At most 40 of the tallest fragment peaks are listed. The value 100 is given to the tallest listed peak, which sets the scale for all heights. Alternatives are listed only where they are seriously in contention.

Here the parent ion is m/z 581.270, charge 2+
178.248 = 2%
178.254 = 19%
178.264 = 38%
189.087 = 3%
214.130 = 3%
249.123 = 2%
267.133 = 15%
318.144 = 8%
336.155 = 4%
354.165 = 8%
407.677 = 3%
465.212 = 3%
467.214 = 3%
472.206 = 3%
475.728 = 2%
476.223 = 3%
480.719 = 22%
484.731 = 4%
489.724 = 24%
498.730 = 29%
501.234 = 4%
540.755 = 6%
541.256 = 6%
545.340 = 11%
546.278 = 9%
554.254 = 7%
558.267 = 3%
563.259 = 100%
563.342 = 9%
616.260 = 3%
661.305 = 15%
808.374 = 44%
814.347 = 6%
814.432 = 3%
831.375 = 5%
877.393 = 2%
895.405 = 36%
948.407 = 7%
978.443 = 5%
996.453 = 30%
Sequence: GRFGQDFSTF, very high, 99%
PTMs: none | Molecular formula: C53H72N14O16 | Calculated mass: 1160.5251 Da | Bond coverage: 6 of 9 | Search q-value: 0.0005 | Protein: Talin-1 (TLN1, Q9Y490) | Species: Homo sapiens | Observed mass: 1160.525 Da | Order not fixed by the main ion series: G1-R2, F3-Q5
Peak labels: 189.087 ST internal, 214.130 b2, 249.123 y2-18, 267.133 y2, 336.155 y3-18, 354.165 y3, 489.724 b9-18^2+, 498.730 b9^2+, 501.234 y4, 546.278 b5, 616.260 y5, 661.305 b6, 808.374 b7, 877.393 b8-18, 895.405 b8, 948.407 y8, 978.443 b9-18, 996.453 b9

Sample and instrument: The specimen is from Homo sapiens. Immunopeptidomics atlas of medulloblastoma: HLA class I and class II peptides were immunoprecipitated from tumors of patients and sequenced by LC-MS/MS to find tumor-associated antigens, compared against a benign immunopeptidome database and integrated with transcriptomic and epigenetic data. Each tumor gives HLA class I and, for some, class II eluates, often with repeated injections. Digestion enzyme: none used. Precursors were fragmented using CID; instrument: Orbitrap Fusion Lumos.